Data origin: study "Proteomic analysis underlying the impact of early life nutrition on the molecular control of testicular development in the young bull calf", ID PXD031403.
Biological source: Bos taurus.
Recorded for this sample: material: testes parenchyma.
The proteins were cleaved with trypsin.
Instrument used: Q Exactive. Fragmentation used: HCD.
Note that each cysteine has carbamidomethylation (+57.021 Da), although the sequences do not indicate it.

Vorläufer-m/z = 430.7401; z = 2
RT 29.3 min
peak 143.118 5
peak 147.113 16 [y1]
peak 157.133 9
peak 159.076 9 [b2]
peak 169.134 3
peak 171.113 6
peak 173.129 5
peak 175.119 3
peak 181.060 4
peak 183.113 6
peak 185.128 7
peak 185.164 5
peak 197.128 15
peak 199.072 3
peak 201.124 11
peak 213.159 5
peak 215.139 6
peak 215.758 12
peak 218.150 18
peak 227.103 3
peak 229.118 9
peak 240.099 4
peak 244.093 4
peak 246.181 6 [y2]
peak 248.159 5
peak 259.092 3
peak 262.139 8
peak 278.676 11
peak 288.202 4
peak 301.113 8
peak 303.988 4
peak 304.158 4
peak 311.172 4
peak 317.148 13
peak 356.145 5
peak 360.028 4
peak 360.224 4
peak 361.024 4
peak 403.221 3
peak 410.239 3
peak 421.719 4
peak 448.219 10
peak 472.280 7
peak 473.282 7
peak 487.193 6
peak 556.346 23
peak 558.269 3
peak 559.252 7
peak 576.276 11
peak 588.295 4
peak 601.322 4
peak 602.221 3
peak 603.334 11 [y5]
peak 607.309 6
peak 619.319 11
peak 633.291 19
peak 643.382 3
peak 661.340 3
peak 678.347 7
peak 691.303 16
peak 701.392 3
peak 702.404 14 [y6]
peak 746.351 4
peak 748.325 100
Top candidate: SAVEEVVK
Confidence: 90%
Next best: none
Explained intensity: 10%; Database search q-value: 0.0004; From protein: E3 ubiquitin-protein ligase BRE1A (RNF20, A2VDP1); Residues: 369-376; Species: Bos taurus; Measured neutral mass: 859.466 Da; Residues the ladder does not order: S1-A2, E4-V6